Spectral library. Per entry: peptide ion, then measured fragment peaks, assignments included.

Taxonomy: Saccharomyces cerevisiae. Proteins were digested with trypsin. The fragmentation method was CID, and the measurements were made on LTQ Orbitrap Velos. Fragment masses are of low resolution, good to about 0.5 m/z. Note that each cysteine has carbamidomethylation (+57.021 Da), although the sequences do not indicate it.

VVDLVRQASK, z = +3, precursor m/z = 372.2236
133.1 Th / 4
135.2 Th / 1
147.0 Th / 1
161.2 Th / 1
171.2 Th / 29 <a2>
172.2 Th / 2
177.2 Th / 2
187.2 Th / 1
199.1 Th / 15 <b2>
200.2 Th / 1
201.1 Th / 6
205.1 Th / 1
224.2 Th / 1
229.1 Th / 7
230.3 Th / 1
249.2 Th / 2
267.1 Th / 4
268.1 Th / 9 <y7+++>
283.3 Th / 1
286.2 Th / 2
311.2 Th / 1
314.3 Th / 2
326.2 Th / 1
327.3 Th / 16
328.3 Th / 5
336.3 Th / 3
337.3 Th / 2
342.5 Th / 1
344.9 Th / 6 <y6++>
401.5 Th / 6 <y7++>
450.0 Th / 3 <y8-H2O++>
457.0 Th / 1
458.9 Th / 100 <y8++>
460.1 Th / 2
508.5 Th / 27 <y9++>
528.3 Th / 1
589.4 Th / 5 <y5>
590.5 Th / 1 <y5 isotope>
688.5 Th / 5 <y6>
Posterior probability: 0.99

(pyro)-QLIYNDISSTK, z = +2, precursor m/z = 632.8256
199.2 Th / 10
227.2 Th / 25
249.3 Th / 8
276.2 Th / 8
278.3 Th / 10
282.3 Th / 10
294.3 Th / 29
310.4 Th / 22 <a3>
335.3 Th / 17 <y3>
338.3 Th / 40 <b3>
340.4 Th / 20
374.4 Th / 8
386.4 Th / 9
391.3 Th / 11
393.3 Th / 10
407.4 Th / 24
422.4 Th / 61 <y4>
459.5 Th / 10
464.4 Th / 12 <y8++>
473.3 Th / 9 <a4>
501.3 Th / 28 <b4>
502.6 Th / 10
512.4 Th / 9
520.8 Th / 41 <y9++>
535.3 Th / 23 <y5>
587.4 Th / 23 <a5>
597.4 Th / 8 <b5-H2O>
650.4 Th / 72 <y6>
651.5 Th / 7 <y6 isotope>
730.5 Th / 28 <b6>
747.5 Th / 7 <y7-NH3>
764.5 Th / 100 <y7>
765.6 Th / 9 <y7 isotope>
843.5 Th / 32 <b7>
844.6 Th / 8 <b7 isotope>
910.6 Th / 22 <y8-NH3>
927.6 Th / 77 <y8>
928.6 Th / 16 <y8 isotope>
930.6 Th / 19 <b8>
1023.8 Th / 12
Posterior probability: 0.99